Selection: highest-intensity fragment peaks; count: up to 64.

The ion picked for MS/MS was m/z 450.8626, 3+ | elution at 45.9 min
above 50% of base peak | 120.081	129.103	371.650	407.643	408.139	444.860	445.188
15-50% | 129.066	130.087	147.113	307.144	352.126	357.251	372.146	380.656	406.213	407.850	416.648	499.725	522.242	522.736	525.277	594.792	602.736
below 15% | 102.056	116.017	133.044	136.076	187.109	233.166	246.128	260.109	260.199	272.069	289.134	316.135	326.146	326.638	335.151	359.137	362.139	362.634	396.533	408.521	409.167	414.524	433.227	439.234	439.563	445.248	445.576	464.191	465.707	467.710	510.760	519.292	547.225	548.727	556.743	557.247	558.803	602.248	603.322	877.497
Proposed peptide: EC(+57.02)LLYDLVC(+57.02)K, carrying a calcium ion in place of two protons (+37.947 Da) at an undetermined site [possible, 40%]; something else [possible, 60%]
Neutral mass: 1349.566 Da
Identified fragments: {"147.113": "y1", "307.144": "y2", "406.213": "y3", "519.292": "y4", "407.850": "y9+++", "129.103": "y1-H2O", "130.087": "y1-NH3", "289.134": "y2-H2O", "409.167": "y6-H2O++", "465.707": "y7-H2O++", "522.242": "y8-H2O++", "522.736": "y8-NH3++", "272.069": "b2-H2O", "102.056": "a1", "444.860": "prec-H2O+++", "445.188": "prec-NH3+++", "133.044": "C(cam) immonium", "136.076": "Y immonium"}

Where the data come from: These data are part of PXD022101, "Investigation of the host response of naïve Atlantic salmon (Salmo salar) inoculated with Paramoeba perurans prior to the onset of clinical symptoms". Organism of origin: Salmo salar. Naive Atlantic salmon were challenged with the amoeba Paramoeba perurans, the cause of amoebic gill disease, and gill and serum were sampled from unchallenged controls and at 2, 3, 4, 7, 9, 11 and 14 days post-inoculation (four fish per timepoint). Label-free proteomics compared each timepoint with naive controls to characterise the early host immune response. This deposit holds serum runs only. Experimental condition: material: blood serum. Cleaved with trypsin. Instrument and fragmentation method: Q Exactive, HCD.